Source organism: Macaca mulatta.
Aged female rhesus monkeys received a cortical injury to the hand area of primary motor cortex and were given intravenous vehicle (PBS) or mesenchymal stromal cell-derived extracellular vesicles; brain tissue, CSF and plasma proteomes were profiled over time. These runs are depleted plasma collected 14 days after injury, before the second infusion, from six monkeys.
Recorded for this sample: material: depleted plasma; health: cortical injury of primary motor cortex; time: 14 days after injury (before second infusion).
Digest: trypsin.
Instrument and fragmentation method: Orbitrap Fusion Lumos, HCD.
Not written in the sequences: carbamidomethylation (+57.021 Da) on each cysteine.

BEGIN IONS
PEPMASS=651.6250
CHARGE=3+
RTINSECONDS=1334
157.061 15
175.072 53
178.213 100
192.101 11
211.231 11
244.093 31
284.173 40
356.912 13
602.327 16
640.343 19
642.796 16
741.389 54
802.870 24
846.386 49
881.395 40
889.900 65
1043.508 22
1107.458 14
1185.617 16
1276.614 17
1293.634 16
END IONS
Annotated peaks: 284.173 (y2 +HK); 640.343 (y5 +NEI); 741.389 (y6 +T); 1043.508 (y9 +SSQ); 802.870 (y14²⁺); 846.386 (y15²⁺ +S); 889.900 (y16²⁺ +S); 175.072 (b2 +SS); 881.395 (y16-NH3²⁺); 157.061 (b2-H2O); 244.093 (b3-H2O)
Sequences that fit: {"SSSSSSHSYSSQTNEIHK": "high, 90%"}
Modifications: none
Elemental formula: C78H121N25O34
Calculated monoisotopic mass: 1951.8508 Da
Precursor error: +1.2 ppm
Explained intensity: 64%
Cleavages seen: 7 of 17
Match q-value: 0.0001